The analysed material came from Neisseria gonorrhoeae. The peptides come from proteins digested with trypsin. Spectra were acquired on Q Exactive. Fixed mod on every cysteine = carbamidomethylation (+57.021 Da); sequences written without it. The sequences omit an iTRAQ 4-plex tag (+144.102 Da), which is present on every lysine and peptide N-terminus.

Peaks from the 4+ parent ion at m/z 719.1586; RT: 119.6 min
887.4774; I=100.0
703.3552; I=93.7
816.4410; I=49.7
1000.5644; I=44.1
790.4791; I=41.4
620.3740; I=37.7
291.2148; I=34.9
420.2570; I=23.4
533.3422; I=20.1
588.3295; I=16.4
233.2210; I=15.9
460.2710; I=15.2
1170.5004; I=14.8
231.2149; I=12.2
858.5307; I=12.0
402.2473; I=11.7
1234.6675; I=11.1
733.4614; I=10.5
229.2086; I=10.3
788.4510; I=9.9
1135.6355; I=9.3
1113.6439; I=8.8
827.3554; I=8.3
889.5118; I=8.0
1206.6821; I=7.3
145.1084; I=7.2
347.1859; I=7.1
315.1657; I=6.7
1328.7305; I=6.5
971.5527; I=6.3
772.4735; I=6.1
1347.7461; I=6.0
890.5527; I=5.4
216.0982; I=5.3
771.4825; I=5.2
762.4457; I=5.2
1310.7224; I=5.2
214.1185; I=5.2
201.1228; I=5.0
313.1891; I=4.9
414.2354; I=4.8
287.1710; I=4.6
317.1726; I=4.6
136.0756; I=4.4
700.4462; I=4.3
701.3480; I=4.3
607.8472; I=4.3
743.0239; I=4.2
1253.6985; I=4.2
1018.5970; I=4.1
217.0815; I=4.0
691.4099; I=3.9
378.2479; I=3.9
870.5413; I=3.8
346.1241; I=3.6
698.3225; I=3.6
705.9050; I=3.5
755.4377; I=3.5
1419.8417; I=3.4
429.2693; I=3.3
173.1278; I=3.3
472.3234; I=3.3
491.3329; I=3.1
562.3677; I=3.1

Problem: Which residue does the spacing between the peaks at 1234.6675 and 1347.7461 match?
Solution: The two peaks differ by 113.0786; this matches leucine or isoleucine (L/I), residue mass 113.0841.

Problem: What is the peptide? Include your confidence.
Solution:
  AMLQDIAILTGGVVISEEVGLSLEK | 99%

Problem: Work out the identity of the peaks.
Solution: 887.4774 [b7], 703.3552 [b5], 816.4410 [b6], 1000.5644 [b8], 790.4791 [y6], 620.3740 [y4], 291.2148 [y1], 420.2570 [y2], 533.3422 [y3], 588.3295 [b4], 460.2710 [b3], 402.2473 [y2-H2O], 1234.6675 [y10], 733.4614 [y5], 788.4510 [a6], 1113.6439 [b9], 145.1084 [whole tag], 347.1859 [b2], 315.1657 [TGGV internal], 1328.7305 [b12], 772.4735 [y6-H2O], 1347.7461 [y11], 216.0982 [TGG internal], 1310.7224 [b12-H2O], 214.1185 [GGV internal], 201.1228 [IS internal], 313.1891 [GGVV internal], 1253.6985 [b11-H2O], 1018.5970 [y8], 217.0815 [SE internal], 346.1241 [SEE internal], 173.1278 [IS-CO internal]

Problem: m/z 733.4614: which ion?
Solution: The signal at m/z 733.4614 corresponds to y5, namely the last 5 residues (LSLEK), charge 1+.

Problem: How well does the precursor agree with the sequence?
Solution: A theoretical m/z of 719.1591 puts the error at -0.8 ppm.